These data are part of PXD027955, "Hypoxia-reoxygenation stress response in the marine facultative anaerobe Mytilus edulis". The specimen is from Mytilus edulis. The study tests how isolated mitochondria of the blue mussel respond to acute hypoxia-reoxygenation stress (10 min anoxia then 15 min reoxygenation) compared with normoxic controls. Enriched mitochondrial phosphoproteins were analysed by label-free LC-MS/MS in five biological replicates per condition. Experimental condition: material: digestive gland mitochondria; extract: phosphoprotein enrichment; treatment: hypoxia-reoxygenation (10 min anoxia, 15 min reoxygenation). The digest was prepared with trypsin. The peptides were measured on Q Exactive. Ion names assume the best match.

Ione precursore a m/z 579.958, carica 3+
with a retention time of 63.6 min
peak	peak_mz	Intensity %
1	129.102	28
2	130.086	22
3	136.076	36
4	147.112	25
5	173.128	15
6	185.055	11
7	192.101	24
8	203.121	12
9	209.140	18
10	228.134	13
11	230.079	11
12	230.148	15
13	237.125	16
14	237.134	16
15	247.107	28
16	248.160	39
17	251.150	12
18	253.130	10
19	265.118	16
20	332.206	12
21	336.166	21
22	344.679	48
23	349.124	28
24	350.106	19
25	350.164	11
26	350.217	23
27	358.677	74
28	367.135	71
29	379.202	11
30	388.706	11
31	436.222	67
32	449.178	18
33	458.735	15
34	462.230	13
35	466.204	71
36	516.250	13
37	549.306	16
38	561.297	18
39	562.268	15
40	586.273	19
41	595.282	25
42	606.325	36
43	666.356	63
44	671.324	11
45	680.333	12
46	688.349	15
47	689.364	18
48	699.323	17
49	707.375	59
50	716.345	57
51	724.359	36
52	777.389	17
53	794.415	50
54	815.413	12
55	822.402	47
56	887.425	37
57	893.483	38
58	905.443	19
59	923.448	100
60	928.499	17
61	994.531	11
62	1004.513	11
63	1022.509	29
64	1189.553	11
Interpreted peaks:
y1-H2O: 129.102
y1-NH3: 130.086
y1: 147.112
internal-HV-CO: 209.140
internal-GIG: 228.134
b2: 230.079
y2-H2O: 230.148
internal-HV: 237.134
y2: 248.160
internal-LH: 251.150
b3-H2O: 349.124
b3-NH3: 350.106
b6-NH3++: 350.164
internal-HVL: 350.217
b6++: 358.677
b3: 367.135
y3: 379.202
y4: 436.222
b4-NH3: 449.178
b8++: 458.735
y9++: 462.230
b4: 466.204
b9++: 516.250
y5: 549.306
b11-H2O++: 586.273
b11++: 595.282
y6: 606.325
b13-H2O++: 671.324
b13++: 680.333
a6: 688.349
y7-H2O: 689.364
b6-NH3: 699.323
y7: 707.375
b6: 716.345
b7: 815.413
y8: 822.402
y9-H2O: 905.443
y9: 923.448
y10-H2O: 1004.513
y10: 1022.509
b11: 1189.553
Top hit: DNHVLHVTDTGIGMTK (prob. 99%)
Bonds covered: 13 of 15
Precursor neutral mass: 1736.852 Da